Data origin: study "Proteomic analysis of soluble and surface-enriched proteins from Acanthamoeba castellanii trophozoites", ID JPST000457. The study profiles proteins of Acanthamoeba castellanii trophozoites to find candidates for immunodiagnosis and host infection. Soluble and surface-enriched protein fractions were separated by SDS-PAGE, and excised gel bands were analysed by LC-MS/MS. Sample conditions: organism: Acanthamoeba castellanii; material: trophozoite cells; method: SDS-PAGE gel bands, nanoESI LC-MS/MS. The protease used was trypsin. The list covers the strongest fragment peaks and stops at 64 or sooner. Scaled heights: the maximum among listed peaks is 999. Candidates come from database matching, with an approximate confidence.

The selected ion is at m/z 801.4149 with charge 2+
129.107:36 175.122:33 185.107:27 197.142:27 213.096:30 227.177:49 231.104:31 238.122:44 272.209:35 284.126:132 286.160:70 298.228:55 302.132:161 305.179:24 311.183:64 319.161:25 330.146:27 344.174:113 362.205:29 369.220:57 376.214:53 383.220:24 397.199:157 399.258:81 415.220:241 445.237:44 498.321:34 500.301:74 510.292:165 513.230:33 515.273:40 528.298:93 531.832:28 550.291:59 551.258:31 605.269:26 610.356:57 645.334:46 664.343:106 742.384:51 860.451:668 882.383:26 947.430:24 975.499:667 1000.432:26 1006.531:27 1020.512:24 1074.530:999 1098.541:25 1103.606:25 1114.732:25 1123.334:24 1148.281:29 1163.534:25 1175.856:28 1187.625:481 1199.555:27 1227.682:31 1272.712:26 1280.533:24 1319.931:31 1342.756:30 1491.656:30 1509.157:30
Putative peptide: unknown
Observed mass: 1600.815 Da